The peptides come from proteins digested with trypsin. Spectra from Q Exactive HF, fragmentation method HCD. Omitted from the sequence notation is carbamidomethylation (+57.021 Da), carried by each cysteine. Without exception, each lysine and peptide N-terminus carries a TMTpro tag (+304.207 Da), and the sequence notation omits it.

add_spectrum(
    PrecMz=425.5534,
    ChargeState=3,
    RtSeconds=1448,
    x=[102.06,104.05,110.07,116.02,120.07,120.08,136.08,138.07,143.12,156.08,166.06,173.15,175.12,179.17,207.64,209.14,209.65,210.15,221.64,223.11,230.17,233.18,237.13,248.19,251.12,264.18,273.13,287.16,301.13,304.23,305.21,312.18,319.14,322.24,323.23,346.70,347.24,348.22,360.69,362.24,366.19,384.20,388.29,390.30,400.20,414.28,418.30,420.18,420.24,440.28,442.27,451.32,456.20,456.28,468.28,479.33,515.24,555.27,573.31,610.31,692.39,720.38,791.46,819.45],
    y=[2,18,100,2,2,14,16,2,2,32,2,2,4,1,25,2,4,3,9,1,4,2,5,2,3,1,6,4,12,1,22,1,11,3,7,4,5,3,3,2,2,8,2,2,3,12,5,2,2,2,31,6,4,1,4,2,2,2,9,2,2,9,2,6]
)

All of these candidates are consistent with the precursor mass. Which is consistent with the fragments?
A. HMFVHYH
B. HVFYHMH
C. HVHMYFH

Select A (HMFVHYH). Series b and y, matched ions: 11 for A, 3 for B and 3 for C.

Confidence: high
Interpreted peaks: Imm-M = 104.05, Imm-H = 110.07, Imm-F = 120.08, Imm-Y = 136.08, y1-18 = 138.07, y1 = 156.08, int VH-28 = 209.14, b1^2 = 221.64, int VH = 237.13, b2^2 = 287.16, y2-18 = 301.13, cleaved tag = 305.21, y2 = 319.14, b3^2 = 360.69, int FVH = 384.20, int VHY = 400.20, a1 = 414.28, b1 = 442.27, y3 = 456.20, int MFVH = 515.24, y4 = 555.27, b2 = 573.31, a3 = 692.39, b3 = 720.38, a4 = 791.46, b4 = 819.45